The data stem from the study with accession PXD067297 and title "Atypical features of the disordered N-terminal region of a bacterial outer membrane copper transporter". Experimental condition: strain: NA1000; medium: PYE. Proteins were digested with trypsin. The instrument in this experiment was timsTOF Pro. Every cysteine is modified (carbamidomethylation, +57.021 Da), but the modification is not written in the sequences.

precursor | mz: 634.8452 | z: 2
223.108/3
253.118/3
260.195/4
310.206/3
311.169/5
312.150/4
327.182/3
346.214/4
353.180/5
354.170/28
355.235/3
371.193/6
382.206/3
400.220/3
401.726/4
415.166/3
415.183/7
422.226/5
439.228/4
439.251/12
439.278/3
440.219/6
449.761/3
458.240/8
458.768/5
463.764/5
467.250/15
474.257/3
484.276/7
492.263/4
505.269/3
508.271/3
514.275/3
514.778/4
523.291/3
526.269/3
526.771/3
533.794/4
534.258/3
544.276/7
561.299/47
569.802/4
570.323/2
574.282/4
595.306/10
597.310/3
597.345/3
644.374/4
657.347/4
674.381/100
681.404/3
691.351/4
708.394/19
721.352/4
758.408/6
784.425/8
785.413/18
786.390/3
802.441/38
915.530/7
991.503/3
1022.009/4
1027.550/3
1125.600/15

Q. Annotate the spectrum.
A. 346.214 [y3], 561.299 [y5], 674.381 [y6], 802.441 [y7], 401.726 [y7++], 915.530 [y8], 354.170 [b3], 467.250 [b4], 595.306 [b5], 708.394 [b6], 544.276 [y5-NH3], 657.347 [y6-NH3], 784.425 [y7-H2O], 785.413 [y7-NH3], 449.761 [y8-NH3++], 1027.550 [y9-NH3], 514.275 [y9-NH3++], 570.323 [y10-H2O++], 353.180 [internal ELQ-H2O], 355.235 [internal LQL], 371.193 [internal ELQ], 400.220 [internal LSQA], 484.276 [internal IELQ], 514.778 [y9-NH3++ M+1]

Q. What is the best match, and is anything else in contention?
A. {"(-17.03)-QIELQLSQAQK": "very high, 99%"}

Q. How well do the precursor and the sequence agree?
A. Using the theoretical m/z of 634.8459, one obtains an error of -1.1 ppm.